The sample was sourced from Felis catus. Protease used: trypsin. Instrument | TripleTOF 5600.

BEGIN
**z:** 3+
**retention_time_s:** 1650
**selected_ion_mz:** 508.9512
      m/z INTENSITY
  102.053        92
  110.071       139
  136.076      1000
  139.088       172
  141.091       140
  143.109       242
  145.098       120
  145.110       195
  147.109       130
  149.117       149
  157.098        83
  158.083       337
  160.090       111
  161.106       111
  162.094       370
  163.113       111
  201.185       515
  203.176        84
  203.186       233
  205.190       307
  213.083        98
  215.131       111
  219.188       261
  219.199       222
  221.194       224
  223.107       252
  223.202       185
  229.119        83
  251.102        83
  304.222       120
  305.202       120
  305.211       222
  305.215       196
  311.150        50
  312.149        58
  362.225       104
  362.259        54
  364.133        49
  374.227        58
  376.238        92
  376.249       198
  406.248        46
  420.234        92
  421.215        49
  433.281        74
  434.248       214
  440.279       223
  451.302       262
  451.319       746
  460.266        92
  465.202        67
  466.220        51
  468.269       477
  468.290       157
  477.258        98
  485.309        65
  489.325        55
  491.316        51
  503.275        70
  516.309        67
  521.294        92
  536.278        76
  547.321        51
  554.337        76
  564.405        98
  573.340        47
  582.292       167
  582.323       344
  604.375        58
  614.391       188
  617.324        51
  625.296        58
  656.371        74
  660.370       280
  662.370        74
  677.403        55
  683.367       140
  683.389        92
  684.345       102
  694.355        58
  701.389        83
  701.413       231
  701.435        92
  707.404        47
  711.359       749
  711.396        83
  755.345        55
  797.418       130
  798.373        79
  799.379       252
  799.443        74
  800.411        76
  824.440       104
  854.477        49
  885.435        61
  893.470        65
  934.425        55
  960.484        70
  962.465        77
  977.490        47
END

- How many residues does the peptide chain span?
  Residue count: 7.

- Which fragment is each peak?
  136.076 = immonium Y, 305.211 = whole tag, 440.279 = a1, 451.319 = y1, 468.269 = b1, 503.275 = precursor-NH3+++, 582.323 = b2, 614.391 = y2, 683.367 = a3, 701.413 = y3, 711.359 = b3, 824.440 = b4, 893.470 = b5-H2O

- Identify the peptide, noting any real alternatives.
  (itraq8)-YNELSYK(itraq8) - secure

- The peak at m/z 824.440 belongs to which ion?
  Identity of m/z 824.440: b4 - the first 4 residues (YNEL), charge 1+.

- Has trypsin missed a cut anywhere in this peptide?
  Zero.

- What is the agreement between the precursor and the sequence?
  Using the theoretical m/z of 508.9554, one obtains an error of -8.3 ppm.

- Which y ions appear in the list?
  y1, y2 and y3.